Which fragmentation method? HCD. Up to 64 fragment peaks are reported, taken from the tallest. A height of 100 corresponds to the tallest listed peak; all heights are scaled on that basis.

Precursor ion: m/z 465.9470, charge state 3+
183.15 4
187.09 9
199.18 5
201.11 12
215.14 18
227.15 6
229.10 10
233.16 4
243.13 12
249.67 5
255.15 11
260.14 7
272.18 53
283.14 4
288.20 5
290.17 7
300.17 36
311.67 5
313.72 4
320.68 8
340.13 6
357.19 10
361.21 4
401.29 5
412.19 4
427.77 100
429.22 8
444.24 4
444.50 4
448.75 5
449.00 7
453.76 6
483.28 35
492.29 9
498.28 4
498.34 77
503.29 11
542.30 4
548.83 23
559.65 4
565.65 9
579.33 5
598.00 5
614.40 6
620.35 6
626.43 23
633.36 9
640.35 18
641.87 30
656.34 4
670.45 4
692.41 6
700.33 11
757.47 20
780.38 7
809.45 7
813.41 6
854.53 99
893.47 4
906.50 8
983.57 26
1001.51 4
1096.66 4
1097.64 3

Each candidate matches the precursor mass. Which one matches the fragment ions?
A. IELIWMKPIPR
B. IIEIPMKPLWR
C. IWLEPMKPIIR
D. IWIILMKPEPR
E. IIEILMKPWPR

Answer: C
Count the b and y ions that match: 3 for A, 1 for B, 17 for C, 7 for D and 2 for E.

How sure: 99%
Fragment ions:
ion	m/z
y7 2+	427.77
y7	854.53
y4	498.34
a2	272.18
b2	300.17
y8-H2O 2+	483.28
y10 2+	641.87
y8	983.57
y9 2+	548.83
y5	626.43
y6	757.47
internal-LE-CO	215.14
internal-LE	243.13
internal-PM-CO	201.11
internal-PM	229.10
internal-PMK	357.19
y10-NH3 2+	633.36
y8 2+	492.29
internal-MK	260.14
y2	288.20
y3	401.29
y4 2+	249.67
y5 2+	313.72
y9	1096.66
b8 2+	498.28
b4	542.30